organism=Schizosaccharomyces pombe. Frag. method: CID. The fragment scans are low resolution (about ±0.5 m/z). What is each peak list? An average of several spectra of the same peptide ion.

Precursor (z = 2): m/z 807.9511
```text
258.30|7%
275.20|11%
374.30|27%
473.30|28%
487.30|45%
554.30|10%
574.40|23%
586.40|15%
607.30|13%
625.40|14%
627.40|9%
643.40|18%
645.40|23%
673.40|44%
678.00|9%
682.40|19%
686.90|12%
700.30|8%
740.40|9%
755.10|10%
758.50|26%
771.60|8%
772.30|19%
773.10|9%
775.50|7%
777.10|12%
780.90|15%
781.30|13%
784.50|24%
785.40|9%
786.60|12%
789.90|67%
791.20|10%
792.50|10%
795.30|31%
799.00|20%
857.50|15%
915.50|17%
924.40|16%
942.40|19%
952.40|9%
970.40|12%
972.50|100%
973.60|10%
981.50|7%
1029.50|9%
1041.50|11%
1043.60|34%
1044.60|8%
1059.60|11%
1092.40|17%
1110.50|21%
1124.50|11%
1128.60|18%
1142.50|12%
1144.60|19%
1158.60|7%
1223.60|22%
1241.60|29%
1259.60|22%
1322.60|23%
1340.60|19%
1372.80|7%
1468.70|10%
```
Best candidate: ELLDTAGLESVLVQK
Assignment confidence: 99%
Molecular formula: C71H123N17O25; Theoretical neutral mass: 1613.8876 Da; Protein's organism: Schizosaccharomyces pombe
Assigned peaks: 275.20: y2, 374.30: y3, 487.30: y4, 586.40: y5, 673.40: y6, 915.50: y8, 972.50: y9, 1043.60: y10, 1144.60: y11, 1259.60: y12, 1372.80: y13, 686.90: y13++, 643.40: b6, 700.30: b7, 942.40: b9, 1029.50: b10, 1128.60: b11, 1241.60: b12, 1340.60: b13, 1468.70: b14, 258.30: y2-NH3, 554.30: b5-H2O, 682.40: b7-H2O, 795.30: b8-H2O, 924.40: b9-H2O, 1110.50: b11-H2O, 1223.60: b12-H2O, 1322.60: b13-H2O, 799.00: precursor-H2O++, 973.60: y9 isotope, 1044.60: y10 isotope